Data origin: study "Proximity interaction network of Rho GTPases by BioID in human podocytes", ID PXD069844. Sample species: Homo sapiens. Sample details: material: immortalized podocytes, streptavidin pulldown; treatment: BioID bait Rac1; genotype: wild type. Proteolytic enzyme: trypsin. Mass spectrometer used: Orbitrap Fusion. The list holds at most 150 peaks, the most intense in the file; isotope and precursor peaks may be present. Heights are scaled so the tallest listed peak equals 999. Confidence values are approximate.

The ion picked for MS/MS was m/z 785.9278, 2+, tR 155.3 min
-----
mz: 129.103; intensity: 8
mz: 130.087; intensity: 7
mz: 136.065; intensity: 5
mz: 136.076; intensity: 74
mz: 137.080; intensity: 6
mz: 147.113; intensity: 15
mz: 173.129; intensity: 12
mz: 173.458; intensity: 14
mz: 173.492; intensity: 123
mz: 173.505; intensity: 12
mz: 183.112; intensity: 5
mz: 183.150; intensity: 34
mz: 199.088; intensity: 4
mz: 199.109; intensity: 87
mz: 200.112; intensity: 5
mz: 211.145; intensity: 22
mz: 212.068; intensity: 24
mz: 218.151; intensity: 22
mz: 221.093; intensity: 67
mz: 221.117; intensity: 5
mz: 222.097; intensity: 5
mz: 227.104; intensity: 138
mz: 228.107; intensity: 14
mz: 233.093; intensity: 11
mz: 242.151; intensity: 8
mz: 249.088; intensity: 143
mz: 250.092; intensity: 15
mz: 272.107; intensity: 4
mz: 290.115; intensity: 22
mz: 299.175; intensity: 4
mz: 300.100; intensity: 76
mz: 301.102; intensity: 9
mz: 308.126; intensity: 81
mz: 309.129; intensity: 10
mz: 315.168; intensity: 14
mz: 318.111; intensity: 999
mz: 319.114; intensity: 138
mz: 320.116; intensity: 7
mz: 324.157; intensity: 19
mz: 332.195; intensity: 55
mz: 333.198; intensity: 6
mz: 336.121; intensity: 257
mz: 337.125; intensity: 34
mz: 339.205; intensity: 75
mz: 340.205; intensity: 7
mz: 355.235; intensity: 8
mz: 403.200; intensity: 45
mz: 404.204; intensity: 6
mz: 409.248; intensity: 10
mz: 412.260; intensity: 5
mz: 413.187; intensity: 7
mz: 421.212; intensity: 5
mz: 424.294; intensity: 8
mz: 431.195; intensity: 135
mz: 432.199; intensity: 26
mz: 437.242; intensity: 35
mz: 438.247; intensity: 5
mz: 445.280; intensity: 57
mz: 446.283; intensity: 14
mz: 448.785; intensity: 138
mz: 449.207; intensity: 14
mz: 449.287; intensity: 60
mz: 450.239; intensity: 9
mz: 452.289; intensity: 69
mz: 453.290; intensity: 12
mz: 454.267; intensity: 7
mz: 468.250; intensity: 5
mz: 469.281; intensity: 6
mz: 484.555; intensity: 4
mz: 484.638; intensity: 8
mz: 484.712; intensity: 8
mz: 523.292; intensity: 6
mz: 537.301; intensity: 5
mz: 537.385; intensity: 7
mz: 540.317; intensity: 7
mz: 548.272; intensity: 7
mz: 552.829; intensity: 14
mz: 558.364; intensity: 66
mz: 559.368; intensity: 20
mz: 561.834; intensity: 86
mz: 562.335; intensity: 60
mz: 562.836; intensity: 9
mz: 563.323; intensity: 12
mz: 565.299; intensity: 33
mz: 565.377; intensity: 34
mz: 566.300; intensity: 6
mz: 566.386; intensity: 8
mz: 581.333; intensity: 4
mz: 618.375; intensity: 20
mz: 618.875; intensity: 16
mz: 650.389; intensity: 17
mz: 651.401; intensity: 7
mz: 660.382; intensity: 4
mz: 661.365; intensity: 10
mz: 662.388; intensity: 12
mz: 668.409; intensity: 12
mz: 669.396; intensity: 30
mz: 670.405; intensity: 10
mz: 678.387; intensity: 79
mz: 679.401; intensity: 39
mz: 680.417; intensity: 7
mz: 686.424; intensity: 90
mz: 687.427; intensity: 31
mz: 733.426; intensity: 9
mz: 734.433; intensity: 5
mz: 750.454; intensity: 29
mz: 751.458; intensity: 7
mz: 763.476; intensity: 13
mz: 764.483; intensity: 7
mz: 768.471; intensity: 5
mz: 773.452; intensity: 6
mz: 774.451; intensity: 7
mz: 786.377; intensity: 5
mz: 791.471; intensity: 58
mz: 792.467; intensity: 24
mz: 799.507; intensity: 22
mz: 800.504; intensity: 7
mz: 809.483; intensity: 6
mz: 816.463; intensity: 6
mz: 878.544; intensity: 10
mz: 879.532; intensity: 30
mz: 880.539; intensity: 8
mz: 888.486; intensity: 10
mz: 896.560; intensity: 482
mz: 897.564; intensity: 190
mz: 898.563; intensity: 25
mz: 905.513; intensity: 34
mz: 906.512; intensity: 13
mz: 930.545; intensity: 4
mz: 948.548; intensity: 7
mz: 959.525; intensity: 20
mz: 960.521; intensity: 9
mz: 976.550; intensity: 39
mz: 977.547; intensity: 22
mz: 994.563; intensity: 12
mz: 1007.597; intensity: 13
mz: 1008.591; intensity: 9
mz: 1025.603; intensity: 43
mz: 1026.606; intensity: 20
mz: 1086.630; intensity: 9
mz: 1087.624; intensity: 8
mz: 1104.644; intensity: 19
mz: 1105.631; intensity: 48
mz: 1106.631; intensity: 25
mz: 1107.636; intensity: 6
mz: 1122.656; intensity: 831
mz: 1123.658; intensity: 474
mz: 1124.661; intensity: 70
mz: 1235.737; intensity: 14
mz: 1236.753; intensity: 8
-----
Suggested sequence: (fo)-GYSLPEPIQLLNAK [85%]
Modified residues: formylation on the N-terminus; Elemental formula: C72H115N17O22; Precursor mass error: +0.5 ppm; Matched intensity: 85%; Bonds covered: 12 of 13; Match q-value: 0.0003; Protein's organism: Escherichia coli; Neutral mass: 1569.841 Da
Marked peaks: [(129.103, "y1-H2O"), (130.087, "y1-NH3"), (136.076, "imm(Y)"), (137.080, "imm(Y) iso1"), (147.113, "y1"), (183.150, "int. LP-CO"), (199.109, "int. PE-CO"), (200.112, "int. PE-CO iso1"), (211.145, "int. LP"), (218.151, "y2"), (221.093, "a2"), (222.097, "a2 iso1"), (227.104, "int. PE"), (228.107, "int. PE iso1"), (242.151, "int. IQ"), (249.088, "b2"), (250.092, "b2 iso1"), (299.175, "int. LNA"), (308.126, "a3"), (309.129, "a3 iso1"), (315.168, "y3-NH3"), (318.111, "b3-H2O"), (319.114, "b3-H2O iso1"), (320.116, "b3-H2O iso2"), (324.157, "int. PEP"), (332.195, "y3"), (333.198, "y3 iso1"), (336.121, "b3"), (337.125, "b3 iso1"), (339.205, "int. PIQ"), (340.205, "int. PIQ iso1"), (355.235, "int. IQL"), (412.260, "int. LLNA"), (421.212, "a4"), (431.195, "b4-H2O"), (432.199, "b4-H2O iso1"), (437.242, "int. LPEP"), (438.247, "int. LPEP iso1"), (445.280, "y4"), (446.283, "y4 iso1"), (448.785, "y8 2+"), (449.207, "b4"), (449.287, "y8 2+ iso1"), (452.289, "int. PIQL"), (453.290, "int. PIQL iso1"), (468.250, "int. EPIQ"), (469.281, "int. QLLN"), (552.829, "y10-H2O 2+"), (558.364, "y5"), (559.368, "y5 iso1"), (561.834, "y10 2+"), (562.335, "y10 2+ iso1"), (562.836, "y10 2+ iso2"), (565.299, "int. PEPIQ"), (565.377, "int. PIQLL"), (566.300, "int. PEPIQ iso1"), (618.375, "y11 2+"), (618.875, "y11 2+ iso1"), (669.396, "y6-NH3"), (670.405, "y6-NH3 iso1"), (678.387, "int. PEPIQL"), (686.424, "y6"), (687.427, "y6 iso1"), (799.507, "y7"), (800.504, "y7 iso1"), (879.532, "y8-NH3"), (880.539, "y8-NH3 iso1"), (896.560, "y8"), (897.564, "y8 iso1"), (898.563, "y8 iso2"), (1007.597, "y9-H2O"), (1025.603, "y9"), (1026.606, "y9 iso1"), (1104.644, "y10-H2O"), (1105.631, "y10-NH3"), (1106.631, "y10-NH3 iso1"), (1107.636, "y10-NH3 iso2"), (1122.656, "y10"), (1123.658, "y10 iso1"), (1124.661, "y10 iso2"), (1235.737, "y11")]